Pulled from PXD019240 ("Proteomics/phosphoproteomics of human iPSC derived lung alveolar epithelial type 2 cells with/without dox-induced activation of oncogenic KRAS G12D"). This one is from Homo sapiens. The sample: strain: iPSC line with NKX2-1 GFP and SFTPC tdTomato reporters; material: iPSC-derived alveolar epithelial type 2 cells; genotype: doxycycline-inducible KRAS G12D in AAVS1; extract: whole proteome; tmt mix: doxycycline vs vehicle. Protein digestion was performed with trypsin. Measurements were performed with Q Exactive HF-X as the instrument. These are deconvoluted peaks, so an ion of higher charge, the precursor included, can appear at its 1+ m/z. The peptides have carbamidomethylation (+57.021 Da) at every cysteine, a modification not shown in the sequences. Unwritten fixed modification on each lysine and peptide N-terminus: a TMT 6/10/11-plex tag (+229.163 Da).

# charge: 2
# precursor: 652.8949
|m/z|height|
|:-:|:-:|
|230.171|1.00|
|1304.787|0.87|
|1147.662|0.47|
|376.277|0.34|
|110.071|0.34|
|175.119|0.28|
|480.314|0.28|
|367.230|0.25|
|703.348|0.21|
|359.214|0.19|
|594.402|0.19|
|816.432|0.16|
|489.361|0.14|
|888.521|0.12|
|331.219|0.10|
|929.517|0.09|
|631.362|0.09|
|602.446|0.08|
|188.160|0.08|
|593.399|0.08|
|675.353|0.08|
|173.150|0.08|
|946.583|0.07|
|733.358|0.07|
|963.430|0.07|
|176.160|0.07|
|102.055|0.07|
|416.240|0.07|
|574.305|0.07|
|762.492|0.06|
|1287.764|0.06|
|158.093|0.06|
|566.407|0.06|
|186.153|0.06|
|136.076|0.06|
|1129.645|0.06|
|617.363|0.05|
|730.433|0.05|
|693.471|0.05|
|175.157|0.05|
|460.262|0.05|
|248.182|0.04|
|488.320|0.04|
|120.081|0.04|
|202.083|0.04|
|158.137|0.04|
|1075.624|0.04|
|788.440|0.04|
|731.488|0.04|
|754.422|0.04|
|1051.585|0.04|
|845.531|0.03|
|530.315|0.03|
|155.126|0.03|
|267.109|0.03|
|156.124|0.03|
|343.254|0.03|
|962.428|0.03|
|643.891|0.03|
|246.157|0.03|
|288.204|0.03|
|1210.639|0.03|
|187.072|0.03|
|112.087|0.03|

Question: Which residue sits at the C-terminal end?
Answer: Lysine (K).

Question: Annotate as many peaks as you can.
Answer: 102.06 [Imm-E], 230.17 [intact tag], 331.22 [a_1+], 359.21 [b_1+], 376.28 [y_1+], 460.26 [b_2+], 489.36 [y_2+], 574.31 [b_3+], 602.45 [y_3+], 643.89 [precursor-H2O++], 675.35 [a_4+], 703.35 [b_4+], 731.49 [y_4+], 788.44 [a_5+], 816.43 [b_5+], 845.53 [y_5+], 929.52 [b_6+], 946.58 [y_6+], 1304.79 [precursor+]

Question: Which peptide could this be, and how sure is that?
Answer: ETNELLK
ID confidence: 99%

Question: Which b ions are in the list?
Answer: b1, b2, b3, b4, b5 and b6.

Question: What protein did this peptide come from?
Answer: Syntaxin-12 (STX12, Q86Y82), residues 76 to 82.